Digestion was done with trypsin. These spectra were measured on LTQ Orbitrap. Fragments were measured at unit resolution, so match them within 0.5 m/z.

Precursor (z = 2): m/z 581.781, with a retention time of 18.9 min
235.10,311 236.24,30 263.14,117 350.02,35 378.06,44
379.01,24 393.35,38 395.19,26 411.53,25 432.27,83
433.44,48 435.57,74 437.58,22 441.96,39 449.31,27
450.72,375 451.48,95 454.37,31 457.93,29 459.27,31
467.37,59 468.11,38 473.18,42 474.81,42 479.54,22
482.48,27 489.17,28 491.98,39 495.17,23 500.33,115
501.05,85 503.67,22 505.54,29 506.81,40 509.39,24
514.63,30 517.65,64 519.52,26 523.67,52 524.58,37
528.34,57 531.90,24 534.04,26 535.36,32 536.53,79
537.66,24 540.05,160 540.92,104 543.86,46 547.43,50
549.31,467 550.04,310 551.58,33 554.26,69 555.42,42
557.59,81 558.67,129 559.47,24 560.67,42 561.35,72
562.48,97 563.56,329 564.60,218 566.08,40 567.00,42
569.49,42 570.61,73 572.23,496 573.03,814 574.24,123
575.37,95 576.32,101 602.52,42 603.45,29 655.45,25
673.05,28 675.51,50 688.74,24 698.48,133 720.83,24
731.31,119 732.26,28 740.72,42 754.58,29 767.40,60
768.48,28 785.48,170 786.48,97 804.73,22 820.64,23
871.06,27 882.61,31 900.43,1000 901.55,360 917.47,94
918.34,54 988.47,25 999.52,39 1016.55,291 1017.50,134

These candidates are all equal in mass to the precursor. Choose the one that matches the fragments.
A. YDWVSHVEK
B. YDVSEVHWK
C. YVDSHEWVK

C. Matched b and y fragment ions: 6 for A, 9 for B and 17 for C.

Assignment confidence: 0.99
Fragment annotation: 235.10 (a2+), 263.14 (b2+), 432.27 (y3+), 450.72 (y7++), 500.33 (y8++), 561.35 (y4+), 573.03 (precursor-H2O++), 698.48 (y5+), 731.31 (b6+), 732.26 (b6+ 13C), 767.40 (y6-H2O+), 785.48 (y6+), 786.48 (y6+ 13C), 900.43 (y7+), 901.55 (y7+ 13C), 917.47 (b7+), 918.34 (b7+ 13C), 999.52 (y8+), 1016.55 (b8+), 1017.50 (b8+ 13C)